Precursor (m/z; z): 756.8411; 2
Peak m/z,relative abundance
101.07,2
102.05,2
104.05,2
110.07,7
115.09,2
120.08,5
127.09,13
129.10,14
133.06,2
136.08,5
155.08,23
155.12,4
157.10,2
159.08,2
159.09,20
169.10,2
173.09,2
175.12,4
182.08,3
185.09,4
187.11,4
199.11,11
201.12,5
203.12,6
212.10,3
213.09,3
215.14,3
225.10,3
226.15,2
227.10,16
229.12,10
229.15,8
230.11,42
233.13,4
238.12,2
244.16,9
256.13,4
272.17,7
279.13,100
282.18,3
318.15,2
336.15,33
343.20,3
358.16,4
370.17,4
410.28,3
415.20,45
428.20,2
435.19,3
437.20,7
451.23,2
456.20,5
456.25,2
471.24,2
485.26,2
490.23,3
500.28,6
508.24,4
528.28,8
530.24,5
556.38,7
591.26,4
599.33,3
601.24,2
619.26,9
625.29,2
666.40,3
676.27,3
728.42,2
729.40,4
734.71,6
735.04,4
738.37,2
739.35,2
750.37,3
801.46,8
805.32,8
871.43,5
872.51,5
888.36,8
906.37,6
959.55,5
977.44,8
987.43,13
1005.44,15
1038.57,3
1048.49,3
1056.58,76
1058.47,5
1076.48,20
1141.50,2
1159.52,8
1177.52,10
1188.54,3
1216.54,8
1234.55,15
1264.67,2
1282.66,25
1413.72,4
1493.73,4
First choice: GFGGHYGETVATGPY
Est. probability: 0.99
Modifications: none | Formula: C69H93N17O22 | Matched intensity: 44% | Backbone bonds with an ion: 10 of 14 | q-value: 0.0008 | Source protein: Constitutive coactivator of PPAR-gamma-like protein 1 (FAM120A, Q6A0A9) | Location: 891-905 | Precursor neutral mass: 1511.668 Da | Order taken from the database: G1-H5
Matched peaks: 182.08 y1 | 279.13 y2 | 336.15 y3 | 437.20 y4 | 508.24 y5 | 456.20 b5 | 619.26 b6 | 676.27 b7 | 805.32 b8 | 906.37 b9 | 1005.44 b10 | 1076.48 b11 | 1177.52 b12 | 1234.55 b13 | 318.15 y3-18 | 490.23 y5-18 | 888.36 b9-18 | 987.43 b10-18 | 1058.47 b11-18 | 1159.52 b12-18 | 1216.54 b13-18 | 428.20 a5 | 591.26 a6 | 977.44 a10 | 212.10 int ATG-18 | 230.11 int ATG | 238.12 int TGP-18 | 256.13 int TGP | 102.05 immonium E | 110.07 immonium H | 120.08 immonium F | 136.08 immonium Y

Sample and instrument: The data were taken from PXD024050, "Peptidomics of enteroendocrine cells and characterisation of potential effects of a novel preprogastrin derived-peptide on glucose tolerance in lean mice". Derived from Mus musculus. Undigested sample; no protease applied. The mass spectrometer was Q Exactive.